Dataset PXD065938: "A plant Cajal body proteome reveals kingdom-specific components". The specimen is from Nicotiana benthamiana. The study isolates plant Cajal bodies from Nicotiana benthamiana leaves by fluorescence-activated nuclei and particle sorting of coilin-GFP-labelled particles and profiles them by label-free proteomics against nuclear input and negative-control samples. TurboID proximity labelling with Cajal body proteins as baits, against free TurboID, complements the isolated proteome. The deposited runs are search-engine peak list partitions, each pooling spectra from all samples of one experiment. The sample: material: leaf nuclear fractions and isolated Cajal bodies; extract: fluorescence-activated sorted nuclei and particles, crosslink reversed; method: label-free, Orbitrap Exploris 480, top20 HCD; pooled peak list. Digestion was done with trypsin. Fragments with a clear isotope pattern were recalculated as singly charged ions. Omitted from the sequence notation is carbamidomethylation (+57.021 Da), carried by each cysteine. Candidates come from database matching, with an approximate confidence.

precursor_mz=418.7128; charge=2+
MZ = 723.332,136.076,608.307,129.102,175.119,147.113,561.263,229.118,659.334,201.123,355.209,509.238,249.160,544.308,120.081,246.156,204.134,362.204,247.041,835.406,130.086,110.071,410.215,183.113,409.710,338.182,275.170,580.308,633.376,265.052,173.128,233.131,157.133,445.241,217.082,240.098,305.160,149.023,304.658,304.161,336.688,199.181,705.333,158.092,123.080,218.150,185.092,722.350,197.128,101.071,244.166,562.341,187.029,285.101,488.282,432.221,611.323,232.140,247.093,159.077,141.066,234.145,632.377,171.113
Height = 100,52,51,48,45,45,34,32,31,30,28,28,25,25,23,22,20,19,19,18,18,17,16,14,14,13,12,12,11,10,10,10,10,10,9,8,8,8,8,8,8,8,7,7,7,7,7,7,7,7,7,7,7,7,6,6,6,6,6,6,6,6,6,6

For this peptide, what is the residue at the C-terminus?
K (lysine).

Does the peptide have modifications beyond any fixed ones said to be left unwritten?
Yes, as follows: oxidation on M4.

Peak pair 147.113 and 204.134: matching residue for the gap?
Gap of 57.021 observed, consistent with residue mass 57.021 for glycine (G).

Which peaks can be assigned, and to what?
* 147.113 = y1
* 204.134 = y2
* 275.170 = y3
* 362.204 = y4
* 509.238 = y5
* 608.307 = y6
* 304.658 = y6^2
* 723.332 = y7
* 229.118 = b2
* 129.102 = y1-H2O
* 130.086 = y1-NH3
* 445.241 = y5-CH4SO
* 544.308 = y6-CH4SO
* 659.334 = y7-CH4SO
* 201.123 = a2
* 409.710 = p-H2O^2

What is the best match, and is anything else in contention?
LDVM[Oxidation]SAGK (prob. 99%)

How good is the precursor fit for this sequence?
Theoretical m/z 418.7128; mass error +0.1 ppm.

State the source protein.
RNA helicase (LOC104221588, A0A1U7W9P5, Nicotiana sylvestris), residues 1087 to 1094; it is shared, with other genes numbering 2.

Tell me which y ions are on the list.
y1, y2, y3, y4, y5, y6 and y7.